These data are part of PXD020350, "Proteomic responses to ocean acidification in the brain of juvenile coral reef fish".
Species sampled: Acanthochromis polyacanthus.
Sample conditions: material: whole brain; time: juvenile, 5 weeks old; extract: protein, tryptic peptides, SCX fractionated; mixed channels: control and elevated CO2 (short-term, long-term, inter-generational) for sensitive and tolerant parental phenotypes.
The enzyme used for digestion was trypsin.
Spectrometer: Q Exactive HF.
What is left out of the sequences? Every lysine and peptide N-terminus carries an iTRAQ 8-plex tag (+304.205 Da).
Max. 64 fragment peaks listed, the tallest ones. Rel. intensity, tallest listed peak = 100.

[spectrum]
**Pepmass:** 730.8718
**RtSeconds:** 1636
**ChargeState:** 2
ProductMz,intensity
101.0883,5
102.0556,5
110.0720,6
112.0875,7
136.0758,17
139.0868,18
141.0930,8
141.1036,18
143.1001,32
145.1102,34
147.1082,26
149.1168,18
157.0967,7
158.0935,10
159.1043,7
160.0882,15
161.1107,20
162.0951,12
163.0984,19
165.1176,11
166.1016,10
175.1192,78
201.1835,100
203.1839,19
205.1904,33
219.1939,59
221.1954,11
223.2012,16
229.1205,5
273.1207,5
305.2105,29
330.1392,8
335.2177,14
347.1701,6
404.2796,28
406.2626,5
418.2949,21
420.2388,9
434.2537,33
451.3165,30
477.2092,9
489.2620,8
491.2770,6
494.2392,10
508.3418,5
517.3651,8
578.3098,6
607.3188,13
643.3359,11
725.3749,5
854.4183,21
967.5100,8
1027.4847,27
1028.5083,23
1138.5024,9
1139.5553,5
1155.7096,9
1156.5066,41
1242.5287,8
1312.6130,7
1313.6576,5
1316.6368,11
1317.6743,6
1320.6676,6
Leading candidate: EGSFEIFGDR
Confidence: confident
Other possibilities: none
Mods: only the fixed ones | Formula: C58[13C]7H97N16[15N]O21 | Theoretical neutral mass: 1459.7250 Da
Peaks accounted for: y1 = 175.1192; y3 = 347.1701; y4 = 494.2392; y5 = 607.3188; y9 = 1027.4847; b1 = 434.2537; b2 = 491.2770; b3 = 578.3098; b4 = 725.3749; b5 = 854.4183; b6 = 967.5100; y1-NH3 = 158.0935; y2-NH3 = 273.1207; y3-NH3 = 330.1392; y4-NH3 = 477.2092; a1 = 406.2626; imm. E = 102.0556; imm. R-NH3 = 112.0875; intact tag = 305.2105